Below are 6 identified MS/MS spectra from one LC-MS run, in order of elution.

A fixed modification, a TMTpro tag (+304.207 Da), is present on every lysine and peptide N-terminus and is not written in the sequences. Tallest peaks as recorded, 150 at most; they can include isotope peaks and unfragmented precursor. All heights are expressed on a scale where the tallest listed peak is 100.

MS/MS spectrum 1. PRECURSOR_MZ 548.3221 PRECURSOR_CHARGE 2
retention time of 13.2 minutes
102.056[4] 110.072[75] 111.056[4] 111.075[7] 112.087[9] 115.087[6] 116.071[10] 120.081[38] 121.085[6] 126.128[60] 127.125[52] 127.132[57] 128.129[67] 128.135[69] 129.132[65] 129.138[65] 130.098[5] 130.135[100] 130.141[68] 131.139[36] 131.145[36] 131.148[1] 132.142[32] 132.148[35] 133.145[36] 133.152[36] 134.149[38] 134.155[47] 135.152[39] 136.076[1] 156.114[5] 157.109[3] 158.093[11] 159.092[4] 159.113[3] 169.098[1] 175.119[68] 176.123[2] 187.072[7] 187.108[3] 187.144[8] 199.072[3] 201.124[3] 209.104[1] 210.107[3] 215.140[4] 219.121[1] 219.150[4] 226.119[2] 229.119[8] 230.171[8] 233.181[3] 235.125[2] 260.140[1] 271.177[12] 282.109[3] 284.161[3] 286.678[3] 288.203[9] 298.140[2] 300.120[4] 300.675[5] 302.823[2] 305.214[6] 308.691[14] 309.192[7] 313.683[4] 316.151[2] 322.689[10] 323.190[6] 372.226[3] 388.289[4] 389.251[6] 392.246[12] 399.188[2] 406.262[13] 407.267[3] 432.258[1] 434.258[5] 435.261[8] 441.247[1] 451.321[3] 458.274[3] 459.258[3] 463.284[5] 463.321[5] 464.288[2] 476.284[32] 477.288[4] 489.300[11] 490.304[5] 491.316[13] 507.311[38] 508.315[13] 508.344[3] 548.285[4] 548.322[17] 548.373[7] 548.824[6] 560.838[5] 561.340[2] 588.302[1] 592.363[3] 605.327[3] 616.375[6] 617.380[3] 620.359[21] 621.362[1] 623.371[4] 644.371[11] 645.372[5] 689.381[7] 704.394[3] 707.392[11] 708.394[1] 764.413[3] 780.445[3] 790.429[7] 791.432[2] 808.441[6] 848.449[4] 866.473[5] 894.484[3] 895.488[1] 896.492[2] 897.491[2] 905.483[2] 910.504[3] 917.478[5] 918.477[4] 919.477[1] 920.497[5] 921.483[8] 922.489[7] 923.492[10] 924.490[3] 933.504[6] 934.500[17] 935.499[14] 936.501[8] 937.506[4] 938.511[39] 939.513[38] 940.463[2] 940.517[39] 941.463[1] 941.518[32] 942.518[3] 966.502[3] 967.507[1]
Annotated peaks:
m/z 175.119: y1 +R
m/z 288.203: y2 +L
m/z 389.251: y3 +T
m/z 476.284: y4 +S
m/z 605.327: y5 +E
m/z 704.394: y6 +V
m/z 392.246: b1 +S
m/z 491.316: b2 +V
m/z 620.359: b3 +E
m/z 707.392: b4 +S
m/z 808.441: b5 +T
m/z 157.109: y1-H2O
m/z 158.093: y1-NH3
m/z 271.177: y2-NH3
m/z 372.226: y3-NH3
m/z 458.274: y4-H2O
m/z 459.258: y4-NH3
m/z 588.302: y5-NH3
m/z 689.381: b4-H2O
m/z 790.429: b5-H2O
m/z 463.321: a2
m/z 592.363: a3
m/z 780.445: a5
m/z 548.322: precursor++
m/z 298.140: internal VES-H2O
m/z 316.151: internal VES
m/z 102.056: imm(E)
m/z 112.087: imm(R-NH3)
m/z 305.214: whole tag
m/z 126.128: reporter
m/z 127.125: reporter
m/z 127.132: reporter
m/z 128.129: reporter
m/z 128.135: reporter
m/z 129.132: reporter
m/z 129.138: reporter
m/z 130.135: reporter
m/z 130.141: reporter
m/z 131.139: reporter
m/z 131.145: reporter
m/z 131.148: reporter
m/z 132.142: reporter
m/z 132.148: reporter
m/z 133.145: reporter
m/z 133.152: reporter
m/z 134.149: reporter
m/z 134.155: reporter
m/z 135.152: reporter
m/z 176.123: y1 isotope
m/z 477.288: y4 isotope
m/z 548.824: precursor++ isotope
m/z 621.362: b3 isotope
m/z 708.394: b4 isotope
m/z 791.432: b5-H2O isotope
Best hit: SVESTLR
Est. probability: 0.99
Alternative assignments: none close
Mods: only the fixed ones
Elemental formula: C40[13C]7H83N11[15N]2O16
Precursor error: +3.7 ppm
Backbone bonds with an ion: 6 of 6
Precursor neutral mass: 1094.630 Da

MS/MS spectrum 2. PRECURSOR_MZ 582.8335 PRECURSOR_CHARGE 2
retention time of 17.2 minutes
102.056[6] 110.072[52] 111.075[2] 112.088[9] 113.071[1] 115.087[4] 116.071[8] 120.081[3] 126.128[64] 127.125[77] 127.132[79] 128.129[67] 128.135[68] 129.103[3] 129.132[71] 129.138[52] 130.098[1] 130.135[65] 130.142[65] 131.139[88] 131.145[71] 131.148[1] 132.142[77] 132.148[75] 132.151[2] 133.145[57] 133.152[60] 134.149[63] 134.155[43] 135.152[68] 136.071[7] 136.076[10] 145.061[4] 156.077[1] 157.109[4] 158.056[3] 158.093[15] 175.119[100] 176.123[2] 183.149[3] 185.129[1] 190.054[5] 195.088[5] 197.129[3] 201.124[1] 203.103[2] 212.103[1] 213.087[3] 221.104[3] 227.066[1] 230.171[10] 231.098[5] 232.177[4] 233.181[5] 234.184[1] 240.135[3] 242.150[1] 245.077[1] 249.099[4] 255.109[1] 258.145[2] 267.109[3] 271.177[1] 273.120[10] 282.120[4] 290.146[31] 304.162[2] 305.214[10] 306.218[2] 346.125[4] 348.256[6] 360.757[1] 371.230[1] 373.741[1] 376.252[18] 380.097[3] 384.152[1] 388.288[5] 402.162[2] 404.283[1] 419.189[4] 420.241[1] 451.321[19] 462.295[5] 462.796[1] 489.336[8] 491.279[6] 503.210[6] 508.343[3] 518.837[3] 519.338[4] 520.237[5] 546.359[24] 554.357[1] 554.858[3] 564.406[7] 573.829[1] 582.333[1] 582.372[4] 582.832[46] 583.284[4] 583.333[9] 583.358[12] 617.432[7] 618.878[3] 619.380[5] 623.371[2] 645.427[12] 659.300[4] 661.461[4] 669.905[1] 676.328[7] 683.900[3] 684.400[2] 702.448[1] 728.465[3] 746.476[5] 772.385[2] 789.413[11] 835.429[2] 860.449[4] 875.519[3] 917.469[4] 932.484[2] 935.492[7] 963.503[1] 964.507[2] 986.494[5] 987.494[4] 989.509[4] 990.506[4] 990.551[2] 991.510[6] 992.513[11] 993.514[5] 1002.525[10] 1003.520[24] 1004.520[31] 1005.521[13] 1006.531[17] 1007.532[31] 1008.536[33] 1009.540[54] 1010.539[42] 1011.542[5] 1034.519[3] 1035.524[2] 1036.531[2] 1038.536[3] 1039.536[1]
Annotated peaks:
m/z 175.119: y1 +R
m/z 290.146: y2 +D
m/z 419.189: y3 +E
m/z 520.237: y4 +T
m/z 676.328: y6 +GV
m/z 789.413: y7 +L
m/z 376.252: b1 +A
m/z 489.336: b2 +L
m/z 546.359: b3 +G
m/z 645.427: b4 +V
m/z 746.476: b5 +T
m/z 875.519: b6 +E
m/z 990.551: b7 +D
m/z 157.109: y1-H2O
m/z 158.093: y1-NH3
m/z 273.120: y2-NH3
m/z 402.162: y3-NH3
m/z 503.210: y4-NH3
m/z 659.300: y6-NH3
m/z 772.385: y7-NH3
m/z 728.465: b5-H2O
m/z 348.256: a1
m/z 617.432: a4
m/z 573.829: precursor-H2O++
m/z 582.832: precursor++
m/z 240.135: internal GVT-H2O
m/z 258.145: internal GVT
m/z 346.125: internal TED
m/z 371.230: internal LGVT
m/z 102.056: imm(E)
m/z 112.088: imm(R-NH3)
m/z 305.214: whole tag
m/z 126.128: reporter
m/z 127.125: reporter
m/z 127.132: reporter
m/z 128.129: reporter
m/z 128.135: reporter
m/z 129.132: reporter
m/z 129.138: reporter
m/z 130.135: reporter
m/z 130.142: reporter
m/z 131.139: reporter
m/z 131.145: reporter
m/z 131.148: reporter
m/z 132.142: reporter
m/z 132.148: reporter
m/z 132.151: reporter
m/z 133.145: reporter
m/z 133.152: reporter
m/z 134.149: reporter
m/z 134.155: reporter
m/z 135.152: reporter
m/z 176.123: y1 isotope
m/z 306.218: whole tag isotope
m/z 583.333: precursor++ isotope
Best hit: ALGVTEDR
Est. probability: 0.99
Alternative assignments: none close
Mods: only the fixed ones
Elemental formula: C43[13C]7H86N12[15N]2O17
Precursor error: +4.6 ppm
Backbone bonds with an ion: 7 of 7
Precursor neutral mass: 1163.652 Da

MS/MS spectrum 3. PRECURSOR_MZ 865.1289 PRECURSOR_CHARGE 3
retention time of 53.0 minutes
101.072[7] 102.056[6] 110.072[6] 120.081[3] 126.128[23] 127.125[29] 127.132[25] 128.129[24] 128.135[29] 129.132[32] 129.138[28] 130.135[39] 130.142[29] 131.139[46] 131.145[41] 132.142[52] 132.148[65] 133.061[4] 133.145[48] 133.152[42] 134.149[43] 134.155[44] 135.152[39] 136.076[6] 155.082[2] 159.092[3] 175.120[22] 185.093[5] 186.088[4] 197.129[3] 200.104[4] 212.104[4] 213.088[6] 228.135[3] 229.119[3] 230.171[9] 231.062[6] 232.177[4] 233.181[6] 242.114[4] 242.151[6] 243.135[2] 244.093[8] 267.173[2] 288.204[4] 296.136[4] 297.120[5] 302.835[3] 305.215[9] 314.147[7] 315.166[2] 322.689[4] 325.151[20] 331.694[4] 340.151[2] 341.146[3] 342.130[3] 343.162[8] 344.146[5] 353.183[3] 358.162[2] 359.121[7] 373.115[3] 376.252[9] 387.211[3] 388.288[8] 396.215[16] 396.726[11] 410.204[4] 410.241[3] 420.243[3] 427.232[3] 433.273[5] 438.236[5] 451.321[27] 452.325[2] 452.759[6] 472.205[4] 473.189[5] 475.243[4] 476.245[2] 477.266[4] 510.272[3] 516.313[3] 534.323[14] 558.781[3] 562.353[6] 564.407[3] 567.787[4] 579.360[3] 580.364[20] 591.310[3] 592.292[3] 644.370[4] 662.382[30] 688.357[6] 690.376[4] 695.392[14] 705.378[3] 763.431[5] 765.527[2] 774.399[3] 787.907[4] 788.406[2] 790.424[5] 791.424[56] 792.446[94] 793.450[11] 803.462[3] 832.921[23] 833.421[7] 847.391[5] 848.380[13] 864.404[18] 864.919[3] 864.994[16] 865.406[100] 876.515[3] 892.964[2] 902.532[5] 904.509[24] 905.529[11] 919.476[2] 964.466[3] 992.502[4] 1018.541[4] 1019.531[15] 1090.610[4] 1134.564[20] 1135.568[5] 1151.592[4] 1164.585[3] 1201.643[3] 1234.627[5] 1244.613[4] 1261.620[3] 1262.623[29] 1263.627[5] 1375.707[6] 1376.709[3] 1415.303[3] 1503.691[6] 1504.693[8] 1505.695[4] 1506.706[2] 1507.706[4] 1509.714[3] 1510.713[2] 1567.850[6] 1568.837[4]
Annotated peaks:
m/z 451.321: y1 +K
m/z 580.364: y2 +E
m/z 695.392: y3 +D
m/z 792.446: y4 +P
m/z 396.726: y4++
m/z 905.529: y5 +L
m/z 1090.610: y7 +AN
m/z 376.252: b1 +A
m/z 433.273: b2 +G
m/z 534.323: b3 +T
m/z 662.382: b4 +Q
m/z 791.424: b5 +E
m/z 904.509: b6 +L
m/z 1019.531: b7 +D
m/z 1134.564: b8 +D
m/z 1262.623: b9 +Q
m/z 1375.707: b10 +I
m/z 562.353: y2-H2O
m/z 1201.643: y8-NH3
m/z 516.313: b3-H2O
m/z 644.370: b4-H2O
m/z 774.399: b5-NH3
m/z 1244.613: b9-H2O
m/z 763.431: a5
m/z 876.515: a6
m/z 1234.627: a9
m/z 185.093: internal PD-CO
m/z 186.088: internal AN
m/z 200.104: internal QA
m/z 213.088: internal PD
m/z 228.135: internal NL
m/z 229.119: internal LD
m/z 231.062: internal DD
m/z 242.151: internal QI
m/z 243.135: internal EL
m/z 244.093: internal DQ
m/z 314.147: internal QAN
m/z 340.151: internal ELD-H2O
m/z 342.130: internal PDE
m/z 344.146: internal LDD
m/z 358.162: internal ELD
m/z 359.121: internal DDQ
m/z 427.232: internal IQAN
m/z 472.205: internal LDDQ
m/z 473.189: internal ELDD
m/z 101.072: imm(Q)
m/z 102.056: imm(E)
m/z 305.215: whole tag
m/z 126.128: reporter
m/z 127.125: reporter
m/z 127.132: reporter
m/z 128.129: reporter
m/z 128.135: reporter
m/z 129.132: reporter
m/z 129.138: reporter
m/z 130.135: reporter
m/z 130.142: reporter
m/z 131.139: reporter
m/z 131.145: reporter
m/z 132.142: reporter
m/z 132.148: reporter
m/z 133.145: reporter
m/z 133.152: reporter
m/z 134.149: reporter
m/z 134.155: reporter
m/z 135.152: reporter
m/z 452.325: y1 isotope
m/z 793.450: y4 isotope
m/z 1135.568: b8 isotope
m/z 1263.627: b9 isotope
m/z 1376.709: b10 isotope
Best hit: AGTQELDDQIQANLPDEK
Est. probability: 0.99
Alternative assignments: none close
Mods: only the fixed ones
Elemental formula: C98[13C]14H183N25[15N]4O40
Precursor error: +4.6 ppm
Backbone bonds with an ion: 16 of 17
Precursor neutral mass: 2592.365 Da

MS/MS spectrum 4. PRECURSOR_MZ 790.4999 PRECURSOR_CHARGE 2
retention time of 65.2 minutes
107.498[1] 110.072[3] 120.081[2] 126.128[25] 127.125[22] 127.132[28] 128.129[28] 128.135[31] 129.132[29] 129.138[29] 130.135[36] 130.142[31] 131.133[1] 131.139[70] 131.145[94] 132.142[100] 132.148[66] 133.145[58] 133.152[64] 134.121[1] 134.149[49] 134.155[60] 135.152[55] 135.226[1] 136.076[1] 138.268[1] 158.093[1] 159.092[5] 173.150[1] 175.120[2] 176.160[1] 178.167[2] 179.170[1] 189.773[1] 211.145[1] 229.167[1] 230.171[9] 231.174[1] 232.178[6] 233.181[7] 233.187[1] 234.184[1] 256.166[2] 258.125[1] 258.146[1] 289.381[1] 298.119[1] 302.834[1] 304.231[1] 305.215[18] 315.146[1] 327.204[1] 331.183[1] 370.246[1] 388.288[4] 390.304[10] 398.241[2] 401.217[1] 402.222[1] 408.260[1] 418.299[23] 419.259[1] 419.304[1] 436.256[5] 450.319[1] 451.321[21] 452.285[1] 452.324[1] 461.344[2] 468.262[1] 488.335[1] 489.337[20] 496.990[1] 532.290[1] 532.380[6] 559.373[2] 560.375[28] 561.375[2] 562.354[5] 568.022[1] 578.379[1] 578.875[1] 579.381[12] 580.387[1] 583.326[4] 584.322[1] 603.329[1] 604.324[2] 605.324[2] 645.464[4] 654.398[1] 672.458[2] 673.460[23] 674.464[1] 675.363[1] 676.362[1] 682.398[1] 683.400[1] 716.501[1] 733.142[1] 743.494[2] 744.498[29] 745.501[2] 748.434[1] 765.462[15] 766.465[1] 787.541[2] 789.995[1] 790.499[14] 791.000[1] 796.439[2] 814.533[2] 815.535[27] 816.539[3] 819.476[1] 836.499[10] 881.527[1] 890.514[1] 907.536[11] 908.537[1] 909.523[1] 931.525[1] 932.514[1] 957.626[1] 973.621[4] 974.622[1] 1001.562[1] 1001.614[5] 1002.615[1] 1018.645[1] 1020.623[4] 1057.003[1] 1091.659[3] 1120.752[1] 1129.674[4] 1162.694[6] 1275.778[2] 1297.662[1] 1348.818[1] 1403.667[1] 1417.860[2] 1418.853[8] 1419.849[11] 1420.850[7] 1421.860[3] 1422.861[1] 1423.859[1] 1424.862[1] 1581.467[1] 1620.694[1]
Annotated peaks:
m/z 451.321: y1 +K
m/z 579.381: y2 +Q
m/z 765.462: y3 +W
m/z 836.499: y4 +A
m/z 907.536: y5 +A
m/z 1020.623: y6 +L
m/z 1091.659: y7 +A
m/z 1162.694: y8 +A
m/z 418.299: b1 +L
m/z 489.337: b2 +A
m/z 560.375: b3 +A
m/z 673.460: b4 +L
m/z 744.498: b5 +A
m/z 815.535: b6 +A
m/z 1001.614: b7 +W
m/z 1129.674: b8 +Q
m/z 561.375: y2-H2O
m/z 562.354: y2-NH3
m/z 748.434: y3-NH3
m/z 819.476: y4-NH3
m/z 890.514: y5-NH3
m/z 390.304: a1
m/z 461.344: a2
m/z 532.380: a3
m/z 645.464: a4
m/z 716.501: a5
m/z 787.541: a6
m/z 973.621: a7
m/z 790.499: precursor++
m/z 256.166: internal AAL
m/z 258.125: internal AW
m/z 315.146: internal WQ
m/z 327.204: internal AALA
m/z 159.092: imm(W)
m/z 305.215: whole tag
m/z 126.128: reporter
m/z 127.125: reporter
m/z 127.132: reporter
m/z 128.129: reporter
m/z 128.135: reporter
m/z 129.132: reporter
m/z 129.138: reporter
m/z 130.135: reporter
m/z 130.142: reporter
m/z 131.133: reporter
m/z 131.139: reporter
m/z 131.145: reporter
m/z 132.142: reporter
m/z 132.148: reporter
m/z 133.145: reporter
m/z 133.152: reporter
m/z 134.149: reporter
m/z 134.155: reporter
m/z 135.152: reporter
m/z 419.304: b1 isotope
m/z 452.324: y1 isotope
m/z 580.387: y2 isotope
m/z 674.464: b4 isotope
m/z 745.501: b5 isotope
m/z 766.465: y3 isotope
m/z 791.000: precursor++ isotope
m/z 816.539: b6 isotope
m/z 908.537: y5 isotope
m/z 974.622: a7 isotope
m/z 1002.615: b7 isotope
Best hit: LAALAAWQK
Est. probability: 0.99
Alternative assignments: none close
Mods: only the fixed ones
Elemental formula: C62[13C]14H124N14[15N]4O17
Precursor error: +6.9 ppm
Backbone bonds with an ion: 8 of 8
Precursor neutral mass: 1578.985 Da
Probably mixed in: MFVGGLSWDTSKK (3+, m/z 790.13): b2 583.326, b3 682.398, b5 796.439, b6 909.523, b9 1297.662

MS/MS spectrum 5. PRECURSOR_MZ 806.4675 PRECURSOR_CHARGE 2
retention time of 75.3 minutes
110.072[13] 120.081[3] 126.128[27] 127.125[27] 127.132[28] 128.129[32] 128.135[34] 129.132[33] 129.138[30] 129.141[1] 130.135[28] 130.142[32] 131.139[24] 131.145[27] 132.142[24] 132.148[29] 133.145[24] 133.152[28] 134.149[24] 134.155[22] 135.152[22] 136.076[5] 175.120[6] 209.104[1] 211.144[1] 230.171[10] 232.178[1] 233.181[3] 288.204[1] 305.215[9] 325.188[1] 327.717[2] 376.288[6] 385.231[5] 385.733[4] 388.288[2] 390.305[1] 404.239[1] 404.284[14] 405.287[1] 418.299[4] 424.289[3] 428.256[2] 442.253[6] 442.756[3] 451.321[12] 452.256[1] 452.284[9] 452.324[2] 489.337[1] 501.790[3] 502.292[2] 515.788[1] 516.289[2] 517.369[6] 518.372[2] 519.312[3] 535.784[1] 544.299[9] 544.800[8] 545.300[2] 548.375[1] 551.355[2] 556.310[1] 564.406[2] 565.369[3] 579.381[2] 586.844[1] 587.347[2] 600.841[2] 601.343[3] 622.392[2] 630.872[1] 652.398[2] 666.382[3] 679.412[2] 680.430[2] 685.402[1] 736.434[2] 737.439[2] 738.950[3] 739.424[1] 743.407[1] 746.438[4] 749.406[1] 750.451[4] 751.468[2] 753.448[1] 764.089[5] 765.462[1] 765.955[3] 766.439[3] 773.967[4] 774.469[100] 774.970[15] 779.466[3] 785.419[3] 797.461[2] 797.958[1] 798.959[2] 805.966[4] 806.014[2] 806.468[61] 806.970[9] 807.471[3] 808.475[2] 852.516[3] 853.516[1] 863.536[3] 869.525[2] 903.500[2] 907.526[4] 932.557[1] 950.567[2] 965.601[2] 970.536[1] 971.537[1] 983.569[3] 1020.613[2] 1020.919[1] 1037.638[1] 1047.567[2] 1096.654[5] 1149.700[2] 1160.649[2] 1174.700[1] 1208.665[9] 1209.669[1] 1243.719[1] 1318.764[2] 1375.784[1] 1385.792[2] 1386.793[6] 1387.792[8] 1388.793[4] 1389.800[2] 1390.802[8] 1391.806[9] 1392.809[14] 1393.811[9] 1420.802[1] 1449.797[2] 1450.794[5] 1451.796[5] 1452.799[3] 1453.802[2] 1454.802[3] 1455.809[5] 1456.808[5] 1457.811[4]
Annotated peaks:
m/z 175.120: y1 +R
m/z 288.204: y2 +I
m/z 749.406: y6
m/z 1047.567: y9 +NAL
m/z 1160.649: y10 +L
m/z 452.284: b1 +F
m/z 565.369: b2 +L
m/z 679.412: b3 +N
m/z 750.451: b4 +A
m/z 863.536: b5 +L
m/z 950.567: b6 +S
m/z 685.402: y6-CH4SO
m/z 869.525: y8-CH4SO
m/z 983.569: y9-CH4SO
m/z 1096.654: y10-CH4SO
m/z 932.557: b6-H2O
m/z 424.289: a1
m/z 774.469: precursor-CH4SO++
m/z 797.461: precursor-H2O++
m/z 806.468: precursor++
m/z 120.081: imm(F)
m/z 305.215: whole tag
m/z 126.128: reporter
m/z 127.125: reporter
m/z 127.132: reporter
m/z 128.129: reporter
m/z 128.135: reporter
m/z 129.132: reporter
m/z 129.138: reporter
m/z 129.141: reporter
m/z 130.135: reporter
m/z 130.142: reporter
m/z 131.139: reporter
m/z 131.145: reporter
m/z 132.142: reporter
m/z 132.148: reporter
m/z 133.145: reporter
m/z 133.152: reporter
m/z 134.149: reporter
m/z 134.155: reporter
m/z 135.152: reporter
m/z 774.970: precursor-CH4SO++ isotope
m/z 797.958: precursor-H2O++ isotope
m/z 806.970: precursor++ isotope
m/z 807.471: precursor++ 2nd isotope
Best hit: FLNALSLNM(ox)IR
Est. probability: 0.90
Alternative assignments: none close
Mods: oxidation on M9
Elemental formula: C66[13C]7H123N17[15N]2O19S
Precursor error: +4.1 ppm
Backbone bonds with an ion: 8 of 10
Precursor neutral mass: 1610.920 Da

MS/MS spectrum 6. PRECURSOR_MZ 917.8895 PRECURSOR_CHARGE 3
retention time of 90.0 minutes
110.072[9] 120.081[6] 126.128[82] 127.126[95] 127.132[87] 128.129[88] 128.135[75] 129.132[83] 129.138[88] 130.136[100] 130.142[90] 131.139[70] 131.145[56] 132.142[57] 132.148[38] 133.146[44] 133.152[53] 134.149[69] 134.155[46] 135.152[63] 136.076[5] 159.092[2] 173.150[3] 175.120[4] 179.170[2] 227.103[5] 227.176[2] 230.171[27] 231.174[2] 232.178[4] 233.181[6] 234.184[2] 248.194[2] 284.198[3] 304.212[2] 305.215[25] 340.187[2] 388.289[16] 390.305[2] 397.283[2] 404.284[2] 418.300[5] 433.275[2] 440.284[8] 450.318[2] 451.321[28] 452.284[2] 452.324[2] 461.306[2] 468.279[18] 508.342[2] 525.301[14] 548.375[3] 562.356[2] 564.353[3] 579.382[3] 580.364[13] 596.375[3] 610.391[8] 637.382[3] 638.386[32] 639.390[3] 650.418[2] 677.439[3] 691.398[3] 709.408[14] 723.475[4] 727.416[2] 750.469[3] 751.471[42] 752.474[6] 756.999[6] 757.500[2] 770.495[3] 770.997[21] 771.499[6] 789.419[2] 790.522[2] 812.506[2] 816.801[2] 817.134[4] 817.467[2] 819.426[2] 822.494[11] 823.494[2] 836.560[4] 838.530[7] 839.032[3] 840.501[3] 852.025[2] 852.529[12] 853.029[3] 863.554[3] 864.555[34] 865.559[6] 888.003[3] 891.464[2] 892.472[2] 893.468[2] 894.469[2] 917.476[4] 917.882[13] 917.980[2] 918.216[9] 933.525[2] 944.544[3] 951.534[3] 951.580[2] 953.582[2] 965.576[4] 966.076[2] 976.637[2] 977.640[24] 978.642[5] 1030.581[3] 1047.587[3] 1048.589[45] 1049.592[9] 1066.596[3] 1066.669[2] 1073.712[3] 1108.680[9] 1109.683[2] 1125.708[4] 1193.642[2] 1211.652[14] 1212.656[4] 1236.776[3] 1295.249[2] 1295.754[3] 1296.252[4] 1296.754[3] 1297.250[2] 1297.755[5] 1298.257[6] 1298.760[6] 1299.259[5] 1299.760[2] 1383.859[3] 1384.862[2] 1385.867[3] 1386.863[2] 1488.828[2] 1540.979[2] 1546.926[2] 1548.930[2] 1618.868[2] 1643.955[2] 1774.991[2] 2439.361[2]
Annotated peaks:
m/z 451.321: y1 +K
m/z 580.364: y2 +E
m/z 709.408: y3 +E
m/z 822.494: y4 +I
m/z 951.534: y5 +E
m/z 1048.589: y6 +P
m/z 1211.652: y7 +Y
m/z 1643.955: y8 +K
m/z 1774.991: y9 +M
m/z 888.003: y9++
m/z 944.544: y10++ +L
m/z 468.279: b1 +Y
m/z 525.301: b2 +G
m/z 638.386: b3 +L
m/z 751.471: b4 +L
m/z 864.555: b5 +I
m/z 977.640: b6 +L
m/z 1108.680: b7 +M
m/z 1540.979: b8 +K
m/z 770.997: b8++
m/z 852.529: b9++ +Y
m/z 965.576: b11++ +PE
m/z 562.356: y2-H2O
m/z 691.398: y3-H2O
m/z 933.525: y5-H2O
m/z 1030.581: y6-H2O
m/z 1193.642: y7-H2O
m/z 440.284: a1
m/z 610.391: a3
m/z 723.475: a4
m/z 836.560: a5
m/z 917.882: precursor+++
m/z 227.103: internal PE
m/z 227.176: internal LL
m/z 284.198: internal GLL
m/z 340.187: internal PEI
m/z 397.283: internal GLLI
m/z 564.353: internal MK
m/z 596.375: internal KY
m/z 677.439: internal LMK
m/z 727.416: internal MKY
m/z 790.522: internal ILMK
m/z 840.501: internal LMKY
m/z 136.076: imm(Y)
m/z 305.215: whole tag
m/z 126.128: reporter
m/z 127.126: reporter
m/z 127.132: reporter
m/z 128.129: reporter
m/z 128.135: reporter
m/z 129.132: reporter
m/z 129.138: reporter
m/z 130.136: reporter
m/z 130.142: reporter
m/z 131.139: reporter
m/z 131.145: reporter
m/z 132.142: reporter
m/z 132.148: reporter
m/z 133.146: reporter
m/z 133.152: reporter
m/z 134.149: reporter
m/z 134.155: reporter
m/z 135.152: reporter
m/z 452.324: y1 isotope
m/z 639.390: b3 isotope
m/z 752.474: b4 isotope
m/z 771.499: b8++ isotope
m/z 823.494: y4 isotope
m/z 853.029: b9++ isotope
m/z 865.559: b5 isotope
m/z 918.216: precursor+++ isotope
m/z 966.076: b11++ isotope
m/z 978.642: b6 isotope
m/z 1049.592: y6 isotope
m/z 1109.683: b7 isotope
m/z 1212.656: y7 isotope
Best hit: YGLLILMKYPEIEEK
Est. probability: 0.90
Alternative assignments: none close
Mods: only the fixed ones
Elemental formula: C111[13C]21H214N20[15N]6O33S
Precursor error: +12.8 ppm
Backbone bonds with an ion: 14 of 14
Precursor neutral mass: 2750.647 Da

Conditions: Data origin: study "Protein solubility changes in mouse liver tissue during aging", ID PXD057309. Source species: Mus musculus. Liver fractions run on short gels, in-gel trypsin digestion, TMT 18-plex labelling, pooled, basic pH reverse-phase offline fractionation, nano C18 acidic LC-MS/MS (90 min) in data-dependent HCD mode. Experimental condition: run type: fraction series; material: liver; fraction: 22. Digestion: trypsin. For these measurements the instrument was Orbitrap Exploris 480 and fragmentation was done by HCD.